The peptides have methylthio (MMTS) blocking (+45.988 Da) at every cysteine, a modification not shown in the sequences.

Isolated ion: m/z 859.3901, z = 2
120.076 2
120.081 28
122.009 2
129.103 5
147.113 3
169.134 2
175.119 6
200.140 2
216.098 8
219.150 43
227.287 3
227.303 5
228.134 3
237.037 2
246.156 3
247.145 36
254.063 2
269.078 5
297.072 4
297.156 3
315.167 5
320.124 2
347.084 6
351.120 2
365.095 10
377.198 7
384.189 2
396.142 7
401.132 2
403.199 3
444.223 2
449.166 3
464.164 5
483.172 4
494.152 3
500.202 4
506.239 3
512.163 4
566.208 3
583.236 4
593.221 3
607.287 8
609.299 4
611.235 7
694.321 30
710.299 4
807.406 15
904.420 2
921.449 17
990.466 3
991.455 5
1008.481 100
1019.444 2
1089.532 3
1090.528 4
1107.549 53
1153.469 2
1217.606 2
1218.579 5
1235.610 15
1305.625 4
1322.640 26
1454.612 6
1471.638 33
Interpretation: VFCSQVSNLSTEMAR [firm]
Elemental formula: C70H116N20O24S3 | Theoretical neutral mass: 1716.7633 Da | Mass error: +1.3 ppm | Bonds covered: 13 of 14 | Residues the ladder does not order: V1-F2
Fragment annotation: 120.081 immonium F | 175.119 y_1 | 200.140 int QV-CO | 216.098 int SQ | 219.150 a_2 | 228.134 int QV | 237.037 int CS | 246.156 y_2 | 247.145 b_2 | 269.078 int FC-CO | 297.072 int FC | 297.156 int SQV-H2O | 315.167 int SQV | 347.084 int CSQ-H2O | 365.095 int CSQ | 377.198 y_3 | 396.142 b_3 | 464.164 int CSQV | 483.172 b_4 | 506.239 y_4 | 512.163 int FCSQ | 583.236 a_5 | 593.221 b_5-H2O | 607.287 y_5 | 609.299 y_11-H2O²⁺ | 611.235 b_5 | 694.321 y_6 | 710.299 b_6 | 807.406 y_7 | 904.420 y_8-NH3 | 921.449 y_8 | 990.466 y_9-H2O | 991.455 y_9-NH3 | 1008.481 y_9 | 1089.532 y_10-H2O | 1090.528 y_10-NH3 | 1107.549 y_10 | 1217.606 y_11-H2O | 1218.579 y_11-NH3 | 1235.610 y_11 | 1305.625 y_12-NH3 | 1322.640 y_12 | 1454.612 b_13-H2O | 1471.638 y_13

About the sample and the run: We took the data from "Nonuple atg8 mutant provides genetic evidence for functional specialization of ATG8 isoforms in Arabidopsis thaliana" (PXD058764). Source species: Arabidopsis thaliana. Sample details: strain: Col-0; material: seedlings, 7-day-old; extract: streptavidin pull-down of biotinylated proteins, on-bead trypsin digest. Protease used: trypsin. Measured on Orbitrap Exploris 480 (HCD).